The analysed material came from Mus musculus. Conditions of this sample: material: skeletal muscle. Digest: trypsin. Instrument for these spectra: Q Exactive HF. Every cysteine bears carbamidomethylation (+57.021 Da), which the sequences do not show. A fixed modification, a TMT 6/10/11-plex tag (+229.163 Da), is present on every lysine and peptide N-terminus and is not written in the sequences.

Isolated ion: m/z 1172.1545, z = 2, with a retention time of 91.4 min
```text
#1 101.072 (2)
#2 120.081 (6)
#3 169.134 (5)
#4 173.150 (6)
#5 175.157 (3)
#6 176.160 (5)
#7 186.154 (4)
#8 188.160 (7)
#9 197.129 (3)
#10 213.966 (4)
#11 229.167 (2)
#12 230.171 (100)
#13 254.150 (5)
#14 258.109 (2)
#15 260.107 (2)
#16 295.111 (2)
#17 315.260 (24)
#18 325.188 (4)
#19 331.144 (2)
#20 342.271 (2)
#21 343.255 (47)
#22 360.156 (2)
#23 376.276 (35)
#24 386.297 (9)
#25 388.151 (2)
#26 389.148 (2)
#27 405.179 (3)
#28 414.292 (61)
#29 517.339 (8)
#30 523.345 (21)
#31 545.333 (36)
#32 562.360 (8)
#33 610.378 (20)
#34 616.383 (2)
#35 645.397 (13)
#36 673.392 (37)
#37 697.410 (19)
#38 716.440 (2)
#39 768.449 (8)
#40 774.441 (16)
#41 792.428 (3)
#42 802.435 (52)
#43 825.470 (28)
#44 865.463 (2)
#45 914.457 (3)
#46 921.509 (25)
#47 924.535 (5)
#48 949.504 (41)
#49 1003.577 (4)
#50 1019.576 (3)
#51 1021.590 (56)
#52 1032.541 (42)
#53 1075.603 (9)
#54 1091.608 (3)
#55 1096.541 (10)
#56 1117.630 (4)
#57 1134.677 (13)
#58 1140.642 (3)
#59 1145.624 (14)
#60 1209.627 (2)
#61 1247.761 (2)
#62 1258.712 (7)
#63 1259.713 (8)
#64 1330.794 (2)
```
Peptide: LAMQEFM[Oxidation]ILPVGASSFK
Reliability: 99%
Modified residues: oxidation on M7 | Chemical formula: C102[13C]8H177N21[15N]2O28S2 | Cleavages seen: 16 of 16 | Source protein: Beta-enolase (Eno3, P21550) | Protein positions: 163-179 | Taxon: Mus musculus | Measured neutral mass: 2342.294 Da | Residues whose order the peaks leave open: none
Peaks accounted for:
101.07  imm Q
120.08  imm F
169.13  PV-CO internal
197.13  PV internal
230.17  tag ion
254.15  PVG internal
258.11  QE internal
260.11  MQ internal
295.11  FM[Oxidation] internal
315.26  a1
325.19  PVGA internal
331.14  AMQ internal
343.26  b1
376.28  y1
386.30  a2
389.15  MQE internal
405.18  QEF internal
414.29  b2
517.34  a3
523.35  y2
545.33  b3
610.38  y3
645.40  a4
673.39  b4
697.41  y4
768.45  y5
774.44  a5
802.44  b5
825.47  y6
921.51  a6
924.54  y7
949.50  b6
1003.58  y8-H2O
1021.59  y8
1032.54  b7-CH4SO
1096.54  b7
1134.68  y9
1145.62  b8-CH4SO
1209.63  b8
1247.76  y10
1258.71  b9-CH4SO
1259.71  b9-CH4SO 13C
1330.79  y11-CH4SO